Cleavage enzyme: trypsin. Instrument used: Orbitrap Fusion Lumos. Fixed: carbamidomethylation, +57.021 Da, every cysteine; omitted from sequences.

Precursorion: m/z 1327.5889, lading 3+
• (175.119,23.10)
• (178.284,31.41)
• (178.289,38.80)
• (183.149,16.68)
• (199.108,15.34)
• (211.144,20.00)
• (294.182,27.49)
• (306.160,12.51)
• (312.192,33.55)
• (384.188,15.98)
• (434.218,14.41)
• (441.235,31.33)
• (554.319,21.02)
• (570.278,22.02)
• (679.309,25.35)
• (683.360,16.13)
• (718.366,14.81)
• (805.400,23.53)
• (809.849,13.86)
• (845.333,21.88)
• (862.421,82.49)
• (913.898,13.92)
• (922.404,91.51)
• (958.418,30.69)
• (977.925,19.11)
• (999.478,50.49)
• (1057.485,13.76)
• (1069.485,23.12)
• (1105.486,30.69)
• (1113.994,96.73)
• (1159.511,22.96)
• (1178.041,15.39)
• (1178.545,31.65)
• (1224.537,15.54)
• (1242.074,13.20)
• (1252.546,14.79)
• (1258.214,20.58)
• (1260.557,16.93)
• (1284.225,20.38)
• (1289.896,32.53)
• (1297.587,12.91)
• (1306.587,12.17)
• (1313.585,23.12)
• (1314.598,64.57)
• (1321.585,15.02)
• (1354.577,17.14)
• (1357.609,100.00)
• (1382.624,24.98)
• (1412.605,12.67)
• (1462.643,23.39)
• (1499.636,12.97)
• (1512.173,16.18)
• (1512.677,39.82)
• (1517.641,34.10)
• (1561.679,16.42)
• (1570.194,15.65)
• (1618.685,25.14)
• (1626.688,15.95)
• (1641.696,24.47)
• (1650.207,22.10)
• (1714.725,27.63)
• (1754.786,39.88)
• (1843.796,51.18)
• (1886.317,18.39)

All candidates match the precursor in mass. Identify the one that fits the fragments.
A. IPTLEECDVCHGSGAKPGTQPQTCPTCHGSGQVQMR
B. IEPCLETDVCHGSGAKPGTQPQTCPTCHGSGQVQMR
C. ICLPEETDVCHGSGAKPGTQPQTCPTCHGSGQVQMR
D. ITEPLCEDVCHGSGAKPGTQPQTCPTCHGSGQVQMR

IPTLEECDVCHGSGAKPGTQPQTCPTCHGSGQVQMR, option A. The b and y ion matches total 32 for A, 28 for B, 28 for C and 30 for D.

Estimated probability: 99%
Peak assignments:
175.119 y_1
183.149 a_2
199.108 int. PT
211.144 b_2
294.182 b_3-H2O
306.160 y_2
312.192 b_3
384.188 int. PGTQ
434.218 y_3
441.235 int. PTLE
554.319 b_5
570.278 int. PTLEE
679.309 y_12++
683.360 b_6
718.366 y_6
805.400 y_7
809.849 y_14++
862.421 y_8
913.898 y_16-NH3++
922.404 y_16++
958.418 b_8
977.925 y_17-NH3++
999.478 y_9
1057.485 b_9
1069.485 b_20++
1105.486 y_20-NH3++
1113.994 y_20++
1159.511 y_10
1178.041 y_21++
1178.545 y_21++ isotope
1242.074 y_23++
1260.557 y_11
1289.896 y_35+++
1321.585 parent-H2O+++
1354.577 b_11
1357.609 y_12
1382.624 y_26++
1462.643 y_27++
1499.636 y_13-H2O
1512.173 y_28++
1512.677 y_28++ isotope
1517.641 y_13
1618.685 y_14
1626.688 b_15
1754.786 b_16
1843.796 y_16